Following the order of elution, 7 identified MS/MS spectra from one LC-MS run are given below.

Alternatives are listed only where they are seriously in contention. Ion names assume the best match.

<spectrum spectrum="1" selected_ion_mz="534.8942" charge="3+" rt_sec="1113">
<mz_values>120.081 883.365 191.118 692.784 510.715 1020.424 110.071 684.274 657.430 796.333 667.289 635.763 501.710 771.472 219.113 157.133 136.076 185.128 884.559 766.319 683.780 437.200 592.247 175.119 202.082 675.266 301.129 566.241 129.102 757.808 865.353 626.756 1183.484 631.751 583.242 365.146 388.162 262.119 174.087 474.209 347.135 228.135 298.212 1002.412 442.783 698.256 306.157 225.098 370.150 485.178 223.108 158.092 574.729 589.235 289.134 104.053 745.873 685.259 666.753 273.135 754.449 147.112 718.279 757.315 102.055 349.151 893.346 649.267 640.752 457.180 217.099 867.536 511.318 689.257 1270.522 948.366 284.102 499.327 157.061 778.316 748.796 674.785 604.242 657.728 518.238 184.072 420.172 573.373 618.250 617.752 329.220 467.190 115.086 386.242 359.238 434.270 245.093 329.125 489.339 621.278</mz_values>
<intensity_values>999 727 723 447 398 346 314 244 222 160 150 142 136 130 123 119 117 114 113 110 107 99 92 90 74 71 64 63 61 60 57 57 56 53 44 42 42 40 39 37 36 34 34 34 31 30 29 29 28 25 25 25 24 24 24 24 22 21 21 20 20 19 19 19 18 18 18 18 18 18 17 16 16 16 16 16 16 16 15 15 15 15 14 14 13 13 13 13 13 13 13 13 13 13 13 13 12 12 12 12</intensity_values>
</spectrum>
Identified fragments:
ion	m/z
immonium E	102.06
immonium M	104.05
immonium H	110.07
immonium F	120.08
immonium Y	136.08
y1-NH3	158.09
internal NS-CO	174.09
y1	175.12
internal NS-H2O	184.07
a2	191.12
internal NS	202.08
b2	219.11
internal HS	225.10
internal FN	262.12
internal YH-CO	273.14
y2-NH3	289.13
internal YH	301.13
y2	306.16
internal NSY-H2O	347.14
internal FNS	349.15
internal NSY	365.15
internal SYH-H2O	370.15
internal SYH	388.16
y3-NH3	420.17
y3	437.20
y8-H2O++	501.71
y8++	510.72
y4	566.24
y9++	592.25
y10-H2O++	626.76
y10++	635.76
b11-NH3++	640.75
b11++	649.27
y5	667.29
y11-H2O++	683.78
y11-NH3++	684.27
y11++	692.78
y12-H2O++	757.32
y12-NH3++	757.81
y12++	766.32
y6-H2O	778.32
y6	796.33
y7-H2O	865.35
y7	883.37
y8-H2O	1002.41
y8	1020.42
y9	1183.48
y10	1270.52
Peptide: AFNSYHSETEMMR
Match probability: 99%
Close rivals: n/a
Further peaks fit a co-eluting peptide: ALLNPATLKK, 2+, precursor 534.84. Ions: y1 147.11, b2 185.13, b3 298.21, y4 489.34, y6 657.43, y7 771.47, y8 884.56

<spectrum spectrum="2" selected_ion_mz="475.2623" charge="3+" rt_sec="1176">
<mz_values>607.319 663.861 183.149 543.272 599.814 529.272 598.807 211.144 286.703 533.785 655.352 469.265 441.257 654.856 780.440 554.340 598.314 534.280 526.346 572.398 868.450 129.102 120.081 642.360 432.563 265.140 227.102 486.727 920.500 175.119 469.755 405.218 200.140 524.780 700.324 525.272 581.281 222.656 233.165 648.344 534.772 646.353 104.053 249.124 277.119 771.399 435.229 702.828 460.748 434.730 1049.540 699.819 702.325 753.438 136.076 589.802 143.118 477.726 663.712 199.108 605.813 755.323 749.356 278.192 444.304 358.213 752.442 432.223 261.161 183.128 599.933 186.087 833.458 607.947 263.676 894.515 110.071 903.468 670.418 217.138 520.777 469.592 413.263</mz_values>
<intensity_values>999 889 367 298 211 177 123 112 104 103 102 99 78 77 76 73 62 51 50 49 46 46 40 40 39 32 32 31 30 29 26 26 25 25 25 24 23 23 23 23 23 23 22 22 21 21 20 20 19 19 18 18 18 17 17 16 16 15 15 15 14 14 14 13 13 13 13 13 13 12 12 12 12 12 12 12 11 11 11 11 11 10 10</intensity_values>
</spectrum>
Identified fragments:
ion	m/z
immonium F	120.08
y1-H2O	129.10
immonium Y	136.08
a2	183.15
y3-NH3++	200.14
b2	211.14
internal LF-CO	233.17
internal FE-CO	249.12
internal LF	261.16
internal FE	277.12
y4-NH3++	278.19
y4++	286.70
b3	358.21
y9+++	405.22
y7-NH3++	460.75
y7++	469.27
y8-H2O++	524.78
y8-NH3++	525.27
y8++	533.79
y4	572.40
y9-H2O++	598.31
y9-NH3++	598.81
y9++	607.32
y10-H2O++	654.86
y10-NH3++	655.35
y10++	663.86
y6-NH3	833.46
y7-NH3	920.50
y8-NH3	1049.54
Peptide: PLFESYDRRIK
Match probability: 99%
Close rivals: n/a
Further peaks fit a co-eluting peptide: VRGQIPELPQER, 3+, precursor 474.60. Ions: y1 175.12, y3 432.22, b4 441.26, y4 529.27, b5 554.34, y5 642.36, y6 771.40, b7 780.44, y7 868.45

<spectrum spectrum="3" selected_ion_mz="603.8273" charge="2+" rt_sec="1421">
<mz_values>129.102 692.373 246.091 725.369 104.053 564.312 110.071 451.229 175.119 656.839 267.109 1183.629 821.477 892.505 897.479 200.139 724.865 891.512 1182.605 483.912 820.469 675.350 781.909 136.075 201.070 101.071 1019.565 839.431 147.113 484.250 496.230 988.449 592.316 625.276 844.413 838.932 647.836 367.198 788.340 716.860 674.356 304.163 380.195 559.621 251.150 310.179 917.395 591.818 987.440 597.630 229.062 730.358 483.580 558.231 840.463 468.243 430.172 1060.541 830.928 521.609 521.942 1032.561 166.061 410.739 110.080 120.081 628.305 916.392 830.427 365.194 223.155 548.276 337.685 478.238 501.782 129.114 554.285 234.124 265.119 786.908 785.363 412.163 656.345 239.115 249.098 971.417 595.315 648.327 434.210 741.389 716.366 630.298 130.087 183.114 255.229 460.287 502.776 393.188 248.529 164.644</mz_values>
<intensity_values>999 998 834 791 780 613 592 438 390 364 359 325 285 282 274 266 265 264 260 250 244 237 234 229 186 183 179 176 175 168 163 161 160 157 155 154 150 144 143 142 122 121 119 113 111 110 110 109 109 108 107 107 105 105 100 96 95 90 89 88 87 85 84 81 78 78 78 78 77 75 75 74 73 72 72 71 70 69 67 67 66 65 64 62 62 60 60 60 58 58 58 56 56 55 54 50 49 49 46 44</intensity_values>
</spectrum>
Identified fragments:
ion	m/z
y1-H2O	129.10
immonium R	129.11
y1-NH3	130.09
immonium Y	136.08
y1	147.11
y2	310.18
y3	367.20
parent-NH3++	595.32
b5	628.31
b6	741.39
b7	840.46
b8	897.48
b9	1060.54
Peptide: NRLDELVGYK
Match probability: 90%
Close rivals: n/a
Further peaks fit a co-eluting peptide: MNIHEYQAKQLFER, 3+, precursor 602.97. Ions: y1 175.12, b2 246.09, y2 304.16, y3 451.23, b4 496.23, y4 564.31, b5 625.28, y5 692.37, b6 788.34, y6 820.47, b8 987.44, y8 1019.57

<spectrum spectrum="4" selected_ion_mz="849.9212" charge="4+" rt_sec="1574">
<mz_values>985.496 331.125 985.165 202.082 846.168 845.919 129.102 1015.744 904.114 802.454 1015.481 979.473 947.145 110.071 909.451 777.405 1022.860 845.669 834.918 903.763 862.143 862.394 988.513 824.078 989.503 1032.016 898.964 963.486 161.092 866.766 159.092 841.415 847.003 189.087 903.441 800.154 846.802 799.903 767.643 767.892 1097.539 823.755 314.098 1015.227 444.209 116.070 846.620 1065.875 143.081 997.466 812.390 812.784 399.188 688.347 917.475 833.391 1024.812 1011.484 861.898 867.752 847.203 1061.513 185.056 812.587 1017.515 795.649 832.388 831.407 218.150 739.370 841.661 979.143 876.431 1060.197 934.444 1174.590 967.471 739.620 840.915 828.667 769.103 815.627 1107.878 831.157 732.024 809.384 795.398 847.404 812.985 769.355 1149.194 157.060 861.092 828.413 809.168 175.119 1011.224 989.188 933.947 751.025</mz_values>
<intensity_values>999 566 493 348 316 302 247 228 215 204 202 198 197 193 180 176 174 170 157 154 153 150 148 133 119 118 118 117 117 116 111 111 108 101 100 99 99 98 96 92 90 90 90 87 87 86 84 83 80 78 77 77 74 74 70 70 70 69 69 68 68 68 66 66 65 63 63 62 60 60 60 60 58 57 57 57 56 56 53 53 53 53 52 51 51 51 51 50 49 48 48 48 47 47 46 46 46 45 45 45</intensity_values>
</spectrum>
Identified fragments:
ion	m/z
immonium H	110.07
y1	175.12
b2-NH3	185.06
b2	202.08
b3-NH3	314.10
b3	331.13
b4	444.21
y18+++	688.35
y19+++	732.02
y14++	777.41
y21+++	823.76
y15++	834.92
parent-NH3++++	845.67
parent-NH3++++ M+1	845.92
parent-NH3++++ M+2	846.17
y22+++	866.77
y16++	898.96
y23+++	909.45
y24+++	947.15
y17++	963.49
y25+++	985.17
y25+++ M+1	985.50
y26+++	1022.86
y18++	1032.02
y27+++	1065.88
y19++	1097.54
Peptide: SNEINLQEFKMHEKDSGSSSYQIARLTQR
Match probability: 99%
Close rivals: n/a

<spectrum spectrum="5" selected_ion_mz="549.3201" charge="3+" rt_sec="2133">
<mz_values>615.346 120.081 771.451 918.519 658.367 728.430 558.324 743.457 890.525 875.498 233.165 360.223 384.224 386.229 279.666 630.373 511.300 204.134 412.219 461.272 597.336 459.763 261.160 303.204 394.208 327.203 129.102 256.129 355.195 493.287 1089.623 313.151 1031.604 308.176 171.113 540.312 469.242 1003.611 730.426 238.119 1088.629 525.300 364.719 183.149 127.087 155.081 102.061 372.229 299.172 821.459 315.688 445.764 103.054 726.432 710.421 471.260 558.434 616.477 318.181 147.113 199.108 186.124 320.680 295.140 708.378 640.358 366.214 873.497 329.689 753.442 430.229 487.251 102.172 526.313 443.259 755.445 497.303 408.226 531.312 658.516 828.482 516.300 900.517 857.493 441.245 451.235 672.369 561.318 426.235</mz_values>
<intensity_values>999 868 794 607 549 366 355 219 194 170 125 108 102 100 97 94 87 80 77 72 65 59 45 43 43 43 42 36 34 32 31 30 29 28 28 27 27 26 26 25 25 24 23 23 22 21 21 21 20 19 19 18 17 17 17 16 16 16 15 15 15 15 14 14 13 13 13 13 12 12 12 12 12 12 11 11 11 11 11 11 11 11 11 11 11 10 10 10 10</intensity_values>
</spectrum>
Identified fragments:
ion	m/z
immonium F	120.08
internal GP-CO	127.09
y1-H2O	129.10
y1	147.11
internal GP	155.08
internal IG	171.11
y2-H2O	186.12
internal PT	199.11
y2	204.13
internal FL-CO	233.17
internal GPT-H2O	238.12
internal GPT	256.13
internal FL	261.16
y6++	279.67
y7-H2O++	299.17
y3	303.20
y7++	308.18
internal GPTG	313.15
internal FLG	318.18
b6-H2O++	320.68
b6++	329.69
internal PIGS	355.20
y4	360.22
y8++	364.72
b7++	386.23
internal FLF	408.23
internal PTGVG	412.22
y5-H2O	443.26
b8++	459.76
y5	461.27
b5-H2O	493.29
b5	511.30
b9++	516.30
y6-H2O	540.31
y6	558.32
y7-H2O	597.34
y7	615.35
a6	630.37
y13++	640.36
b6	658.37
y8-H2O	710.42
y8	728.43
a7	743.46
b7-H2O	753.44
b7	771.45
y9-H2O	857.49
y9	875.50
a8	890.53
b8-H2O	900.52
b8	918.52
a9	1003.61
b9	1031.60
b10	1088.63
b10 M+1	1089.62
Peptide: RPIGSFLFLGPTGVGK
Match probability: 99%
Close rivals: n/a

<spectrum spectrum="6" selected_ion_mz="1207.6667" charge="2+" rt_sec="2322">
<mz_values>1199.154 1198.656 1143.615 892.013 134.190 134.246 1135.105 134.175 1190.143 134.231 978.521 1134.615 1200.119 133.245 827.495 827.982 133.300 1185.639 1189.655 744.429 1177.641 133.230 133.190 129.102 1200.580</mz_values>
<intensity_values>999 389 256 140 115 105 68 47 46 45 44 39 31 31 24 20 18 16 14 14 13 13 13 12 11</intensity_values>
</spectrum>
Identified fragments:
ion	m/z
y1-H2O	129.10
y7	744.43
y15++	827.50
y16++	892.01
b17++	978.52
b20++	1134.62
parent-H2O++	1198.66
parent-NH3++	1199.15
b10-NH3	1200.58
Peptide: QIQFDETARQALLRGVEQIAK
Match probability: 90%
Close rivals: n/a

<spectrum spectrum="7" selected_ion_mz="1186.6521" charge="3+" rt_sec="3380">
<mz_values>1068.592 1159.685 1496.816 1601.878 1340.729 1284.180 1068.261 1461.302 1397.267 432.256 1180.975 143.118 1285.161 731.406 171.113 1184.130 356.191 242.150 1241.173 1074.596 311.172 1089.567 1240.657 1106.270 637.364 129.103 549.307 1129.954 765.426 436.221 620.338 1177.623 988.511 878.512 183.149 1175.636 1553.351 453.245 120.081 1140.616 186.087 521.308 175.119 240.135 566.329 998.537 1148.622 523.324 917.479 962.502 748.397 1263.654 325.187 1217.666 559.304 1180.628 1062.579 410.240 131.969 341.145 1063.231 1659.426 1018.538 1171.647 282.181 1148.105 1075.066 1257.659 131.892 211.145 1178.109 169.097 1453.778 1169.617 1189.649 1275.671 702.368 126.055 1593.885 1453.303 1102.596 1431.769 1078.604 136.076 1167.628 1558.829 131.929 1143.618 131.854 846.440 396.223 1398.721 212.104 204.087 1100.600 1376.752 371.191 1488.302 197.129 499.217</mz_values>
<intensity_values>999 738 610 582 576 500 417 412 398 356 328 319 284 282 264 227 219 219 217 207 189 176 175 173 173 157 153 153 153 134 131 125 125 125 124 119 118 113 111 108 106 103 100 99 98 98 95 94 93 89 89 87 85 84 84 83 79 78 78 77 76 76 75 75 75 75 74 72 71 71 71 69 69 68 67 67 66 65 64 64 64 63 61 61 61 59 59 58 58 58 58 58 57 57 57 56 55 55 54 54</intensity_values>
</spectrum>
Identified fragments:
ion	m/z
immonium Y	136.08
a2	143.12
b2	171.11
y1	175.12
internal PI-CO	183.15
internal AN	186.09
internal PI	211.15
internal NP	212.10
b3	242.15
internal PIA	282.18
internal NPI	325.19
b4	356.19
internal ADAI	371.19
internal IANP	396.22
internal PIAQ	410.24
y4	432.26
b5-NH3	436.22
b5	453.25
internal PIAQI	523.32
b6-NH3	549.31
b6	566.33
b7-NH3	620.34
b7	637.36
y14++	702.37
y7	731.41
b8-NH3	748.40
b8	765.43
y8	846.44
b9	878.51
y9	917.48
y10	988.51
y19++	1018.54
y20++	1075.07
b11	1078.60
y11	1089.57
y31+++	1106.27
y32+++	1129.95
y21++	1140.62
parent-H2O+++	1180.63
parent-NH3+++	1180.98
y22++	1184.13
y12	1217.67
y23++	1240.66
y24-NH3++	1275.67
y24++	1284.18
y25++	1340.73
y26++	1397.27
y27++	1461.30
y28-NH3++	1488.30
y28++	1496.82
y29++	1553.35
y30++	1601.88
Peptide: GIANPIAQILSLSMLLRYSLGEKTAADAIDSAVR
Match probability: 99%
Close rivals: n/a

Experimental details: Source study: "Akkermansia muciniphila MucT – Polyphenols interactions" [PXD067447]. The sample was prepared from Akkermansia muciniphila ATCC BAA-835. Experimental condition: strain: MucT (ATCC BAA-835); material: cells; medium: basal medium; treatment: vehicle control; time: 21 h. The protein sample was treated with trypsin for digestion. Measured on Orbitrap Exploris 480 (HCD).